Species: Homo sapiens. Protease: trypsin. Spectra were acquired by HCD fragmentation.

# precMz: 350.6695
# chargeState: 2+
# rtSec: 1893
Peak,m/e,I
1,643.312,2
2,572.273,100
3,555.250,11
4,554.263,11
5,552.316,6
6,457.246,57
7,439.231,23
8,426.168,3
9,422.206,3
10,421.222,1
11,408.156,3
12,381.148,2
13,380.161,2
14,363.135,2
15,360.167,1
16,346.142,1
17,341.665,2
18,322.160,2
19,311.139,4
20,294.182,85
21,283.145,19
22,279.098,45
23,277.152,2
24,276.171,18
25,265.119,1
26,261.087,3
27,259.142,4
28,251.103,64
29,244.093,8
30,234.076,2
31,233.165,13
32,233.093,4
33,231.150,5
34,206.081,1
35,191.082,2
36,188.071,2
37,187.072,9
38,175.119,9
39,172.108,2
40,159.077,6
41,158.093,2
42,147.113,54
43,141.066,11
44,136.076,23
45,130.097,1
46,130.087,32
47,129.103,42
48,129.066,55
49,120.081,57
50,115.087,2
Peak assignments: imm(F) = 120.08, b2 = 129.07, y1-H2O = 129.10, y1-NH3 = 130.09, imm(Y) = 136.08, y1 = 147.11, int AD-CO = 159.08, int AD = 187.07, b3 = 244.09, int DY-CO = 251.10, y2-H2O = 276.17, y2-NH3 = 277.15, int DY = 279.10, int YF-CO = 283.15, y2 = 294.18, int YF = 311.14, y5^2 = 322.16, p-H2O^2 = 341.67, int DYF = 426.17, y3 = 457.25, y4-H2O = 554.26, y4-NH3 = 555.25, y4 = 572.27, y5 = 643.31
Rank 1: GADYFK
Match probability: 98%
Lower-ranked matches: none
Elemental formula: C33H45N7O10
Precursor error: +2.4 ppm
Bonds covered: 5 of 5
Protein match: Electron transfer flavoprotein regulatory factor 1 (ETFRF1, Q6IPR1)
Organism: Homo sapiens
Observed mass: 699.324 Da